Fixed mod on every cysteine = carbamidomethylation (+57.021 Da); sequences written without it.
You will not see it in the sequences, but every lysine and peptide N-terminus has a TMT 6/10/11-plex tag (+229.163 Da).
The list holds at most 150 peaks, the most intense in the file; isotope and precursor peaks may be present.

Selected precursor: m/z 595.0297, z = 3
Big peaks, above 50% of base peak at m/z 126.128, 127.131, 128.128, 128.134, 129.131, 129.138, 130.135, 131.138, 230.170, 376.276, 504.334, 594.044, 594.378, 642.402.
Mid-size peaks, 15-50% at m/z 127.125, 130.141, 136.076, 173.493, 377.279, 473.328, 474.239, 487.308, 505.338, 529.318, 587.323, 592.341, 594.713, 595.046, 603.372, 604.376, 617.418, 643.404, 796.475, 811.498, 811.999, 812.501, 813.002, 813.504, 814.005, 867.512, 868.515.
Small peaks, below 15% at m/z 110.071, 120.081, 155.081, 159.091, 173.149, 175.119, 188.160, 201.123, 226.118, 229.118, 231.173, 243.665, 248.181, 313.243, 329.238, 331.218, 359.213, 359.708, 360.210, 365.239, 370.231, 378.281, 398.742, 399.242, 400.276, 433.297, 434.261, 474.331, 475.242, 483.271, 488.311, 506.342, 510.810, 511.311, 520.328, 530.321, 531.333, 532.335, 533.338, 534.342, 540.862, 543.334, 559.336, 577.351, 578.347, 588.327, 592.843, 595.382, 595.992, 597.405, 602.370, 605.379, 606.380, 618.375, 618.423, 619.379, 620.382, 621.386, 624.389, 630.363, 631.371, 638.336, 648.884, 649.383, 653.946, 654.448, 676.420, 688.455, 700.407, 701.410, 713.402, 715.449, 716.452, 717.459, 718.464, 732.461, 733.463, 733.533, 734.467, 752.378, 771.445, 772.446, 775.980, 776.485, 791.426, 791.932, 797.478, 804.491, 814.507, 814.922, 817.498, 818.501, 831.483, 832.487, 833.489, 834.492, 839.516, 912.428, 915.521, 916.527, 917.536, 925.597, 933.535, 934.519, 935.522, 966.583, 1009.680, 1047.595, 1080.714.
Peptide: VAELPGAVEALQK
Reliability: 0.99
Modifications: only the fixed ones; Theoretical neutral mass: 1782.0657 Da; Error: +0.9 ppm; Share of listed intensity explained: 52%; Backbone bonds with an ion: 11 of 12; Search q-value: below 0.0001; Measured neutral mass: 1782.067 Da; Order not fixed by the main ion series: P5-G6
What each peak is:
m/z 126.128: tag reporter
m/z 127.125: tag reporter
m/z 127.131: tag reporter
m/z 128.128: tag reporter
m/z 128.134: tag reporter
m/z 129.131: tag reporter
m/z 129.138: tag reporter
m/z 130.135: tag reporter
m/z 130.141: tag reporter
m/z 131.138: tag reporter
m/z 226.118: int(PGA)
m/z 230.170: whole tag
m/z 231.173: whole tag iso1
m/z 329.238: b1
m/z 376.276: y1
m/z 377.279: y1 iso1
m/z 378.281: y1 iso2
m/z 400.276: b2
m/z 487.308: y2-NH3
m/z 488.311: y2-NH3 iso1
m/z 504.334: y2
m/z 505.338: y2 iso1
m/z 506.342: y2 iso2
m/z 529.318: b3
m/z 530.321: b3 iso1
m/z 617.418: y3
m/z 618.423: y3 iso1
m/z 624.389: b4-H2O
m/z 642.402: b4
m/z 643.404: b4 iso1
m/z 688.455: y4
m/z 796.475: b6
m/z 797.478: b6 iso1
m/z 817.498: y5
m/z 818.501: y5 iso1
m/z 839.516: a7
m/z 867.512: b7
m/z 868.515: b7 iso1
m/z 966.583: b8

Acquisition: This one is from Sus scrofa domesticus. Experimental condition: strain: Large White; material: myocardial tissue. The protease used was trypsin. Mass spectrometer: Orbitrap Fusion. Fragmentation method: HCD.